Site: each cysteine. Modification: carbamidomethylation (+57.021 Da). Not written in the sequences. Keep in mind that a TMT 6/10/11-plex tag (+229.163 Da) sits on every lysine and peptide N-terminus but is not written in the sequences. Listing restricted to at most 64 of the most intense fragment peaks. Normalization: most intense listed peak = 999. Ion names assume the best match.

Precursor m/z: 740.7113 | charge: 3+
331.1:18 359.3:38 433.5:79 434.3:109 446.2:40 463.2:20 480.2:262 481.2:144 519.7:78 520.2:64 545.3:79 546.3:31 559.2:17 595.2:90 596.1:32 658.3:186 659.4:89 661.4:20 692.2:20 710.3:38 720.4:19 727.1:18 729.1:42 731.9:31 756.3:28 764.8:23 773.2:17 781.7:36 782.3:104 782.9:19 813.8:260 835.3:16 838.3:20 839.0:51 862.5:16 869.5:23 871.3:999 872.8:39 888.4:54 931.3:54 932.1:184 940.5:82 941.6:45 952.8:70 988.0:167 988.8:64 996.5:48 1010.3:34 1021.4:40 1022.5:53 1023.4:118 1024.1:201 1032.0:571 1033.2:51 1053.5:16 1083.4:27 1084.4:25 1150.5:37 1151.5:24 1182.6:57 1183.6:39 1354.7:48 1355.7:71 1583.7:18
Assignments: y4 = 480.2, y5 +D = 595.2, y6 +D = 710.3, y9²⁺ +GDR = 519.7, y15²⁺ = 782.3, y16²⁺ +L = 838.3, y17²⁺ +V = 888.4, y18²⁺ +S = 931.3, b1 +E = 359.3, b2 +S = 446.2, b3 +V = 545.3, b4 +L = 658.3, b7 +PGG = 869.5, b8 +A = 940.5, b9 +I = 1053.5, b10 +E = 1182.6, b12 +GD = 1354.7, b14²⁺ +RD = 813.8, b15²⁺ +D = 871.3, b17²⁺ +YA = 988.0, b18²⁺ +A = 1023.4, y6-H2O = 692.2, y9-NH3 = 1021.4, y10-NH3 = 1150.5, a1 = 331.1, b3 13C = 546.3, y5 13C = 596.1, b4 13C = 659.4, b8 13C = 941.6, y10-NH3 13C = 1151.5, b10 13C = 1183.6
Candidate peptides:
  ESVLPGGAIEGDRDDYAAR (very strong, 99%)
Modifications: only the fixed ones
Elemental formula: C91[13C]4H151N26[15N]O34
Theoretical neutral mass: 2219.1021 Da
Bond coverage: 14 of 18
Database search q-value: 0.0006
Precursor neutral mass: 2219.112 Da
Order taken from the database: P5-G7, G11-D12, Y16-A17

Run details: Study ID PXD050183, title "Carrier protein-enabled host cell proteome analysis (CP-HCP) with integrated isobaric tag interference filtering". The analysed material came from Escherichia coli. Conditions of this sample: strain: DH5-alpha; material: cell lysate digest; medium: LB broth. Cleaved with trypsin. The peptide ions were fragmented by CID; the mass spectrometer was Orbitrap Fusion. Fragment masses are of low resolution, good to about 0.5 m/z.